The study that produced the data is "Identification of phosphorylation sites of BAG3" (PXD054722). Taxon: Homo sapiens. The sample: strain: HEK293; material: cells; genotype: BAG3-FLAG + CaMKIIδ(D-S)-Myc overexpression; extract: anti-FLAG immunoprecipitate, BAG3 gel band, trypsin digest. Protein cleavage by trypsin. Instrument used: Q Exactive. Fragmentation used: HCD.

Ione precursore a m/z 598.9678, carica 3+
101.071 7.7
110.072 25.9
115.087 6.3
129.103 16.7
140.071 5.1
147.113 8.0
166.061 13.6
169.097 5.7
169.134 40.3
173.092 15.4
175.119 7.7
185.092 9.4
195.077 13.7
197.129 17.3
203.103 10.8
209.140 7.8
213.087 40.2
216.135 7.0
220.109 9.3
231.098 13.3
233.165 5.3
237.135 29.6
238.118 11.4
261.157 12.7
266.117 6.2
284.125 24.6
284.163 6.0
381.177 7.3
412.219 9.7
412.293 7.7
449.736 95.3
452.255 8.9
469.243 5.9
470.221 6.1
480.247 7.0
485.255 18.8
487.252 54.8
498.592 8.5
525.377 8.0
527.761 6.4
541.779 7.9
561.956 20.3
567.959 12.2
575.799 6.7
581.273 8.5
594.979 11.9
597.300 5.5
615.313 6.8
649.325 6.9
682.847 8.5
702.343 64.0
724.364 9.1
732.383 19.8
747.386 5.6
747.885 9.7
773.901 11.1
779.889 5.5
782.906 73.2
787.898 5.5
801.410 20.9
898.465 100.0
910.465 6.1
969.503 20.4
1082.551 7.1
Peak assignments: 173.092 y2; 1082.551 y10; 541.779 y10++; 649.325 y12++; 747.386 y14++; 498.592 y14+++; 782.906 y15++; 231.098 b2; 284.163 y3-NH3; 773.901 y15-H2O++; 213.087 b2-H2O; 284.125 b3-H2O; 381.177 b4-H2O; 480.247 b5-H2O; 203.103 a2; 412.219 int. PVSQ; 469.243 int. PENK; 101.071 Q immonium; 747.885 y14++ isotope
Peptide matches: {"ETAPVSQPENKPESKPG": "90%"}
Mods: none
Molecular formula: C76H123N21O29
Theoretical neutral mass: 1793.8796 Da
Precursor mass error: +1.1 ppm
Cleavages seen: 5 of 16
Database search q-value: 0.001
Species: Homo sapiens
Precursor neutral mass: 1793.882 Da
Specificity: one end was not made by the enzyme
Residues the ladder does not order: E1-T2, P4-V5, S6-Q7, P8-K15, P16-G17